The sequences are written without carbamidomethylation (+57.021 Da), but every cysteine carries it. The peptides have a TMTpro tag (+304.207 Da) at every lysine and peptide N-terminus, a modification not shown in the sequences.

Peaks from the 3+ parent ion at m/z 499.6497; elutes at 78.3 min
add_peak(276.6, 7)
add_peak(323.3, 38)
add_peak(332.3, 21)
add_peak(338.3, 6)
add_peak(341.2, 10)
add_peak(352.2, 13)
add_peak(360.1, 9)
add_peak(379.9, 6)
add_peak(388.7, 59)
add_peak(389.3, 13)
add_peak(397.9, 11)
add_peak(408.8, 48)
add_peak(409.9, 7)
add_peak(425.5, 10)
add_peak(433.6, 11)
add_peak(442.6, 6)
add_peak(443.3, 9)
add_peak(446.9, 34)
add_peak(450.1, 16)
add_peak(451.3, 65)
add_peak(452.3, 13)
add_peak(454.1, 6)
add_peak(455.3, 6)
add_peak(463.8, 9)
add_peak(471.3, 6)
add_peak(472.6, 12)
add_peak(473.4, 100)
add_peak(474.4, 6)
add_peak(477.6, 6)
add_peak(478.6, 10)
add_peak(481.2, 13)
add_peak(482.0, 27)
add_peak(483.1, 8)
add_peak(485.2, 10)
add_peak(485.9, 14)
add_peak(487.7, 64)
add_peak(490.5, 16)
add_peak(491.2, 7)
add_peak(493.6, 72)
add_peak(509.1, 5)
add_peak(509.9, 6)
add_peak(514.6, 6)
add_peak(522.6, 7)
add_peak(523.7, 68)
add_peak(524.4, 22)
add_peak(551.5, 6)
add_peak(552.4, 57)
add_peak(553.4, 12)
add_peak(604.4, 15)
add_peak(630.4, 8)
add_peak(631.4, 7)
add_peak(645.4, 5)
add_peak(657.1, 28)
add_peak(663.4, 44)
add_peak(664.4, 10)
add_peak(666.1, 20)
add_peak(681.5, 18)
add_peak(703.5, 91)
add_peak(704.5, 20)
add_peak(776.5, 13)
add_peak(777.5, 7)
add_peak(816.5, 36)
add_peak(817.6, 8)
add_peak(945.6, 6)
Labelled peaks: {"y1": 451.3, "y2": 552.4, "y3": 681.5, "y3 2+": 341.2, "y4 2+": 397.9, "b2": 604.4, "b3": 703.5, "b4": 816.5, "b4 2+": 408.8, "b5": 945.6, "b5 2+": 473.4, "b6 2+": 523.7, "y4-H2O": 776.5, "p-H2O 3+": 493.6, "y1 M+1": 452.3, "y2 M+1": 553.4, "b3 M+1": 704.5, "b4 M+1": 817.6}
Candidates:
1) LWVLETK (confidence 98%)
Modified residues: only the fixed ones; Elemental formula: C59[13C]14H119N11[15N]4O17; Matched intensity: 50%; Cleavages seen: 5 of 6; Protein: WD repeat-containing protein 43 (WDR43, Q15061); Location: 192-198; Neutral mass: 1495.927 Da; Order not fixed by the main ion series: L1-W2

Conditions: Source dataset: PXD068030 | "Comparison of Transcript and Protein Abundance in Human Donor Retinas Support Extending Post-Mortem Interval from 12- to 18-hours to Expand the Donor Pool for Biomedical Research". The biological material was derived from Homo sapiens. Recorded for this sample: material: retina (macular punch inferior to fovea); mixed in multiplex: post-mortem interval 12 h and 18 h, 7 donors; fraction: high pH fraction 34% acetonitrile. Digested with trypsin. The instrument was Orbitrap Eclipse, and the fragmentation method was CID. The fragment scans are low resolution (about ±0.5 m/z).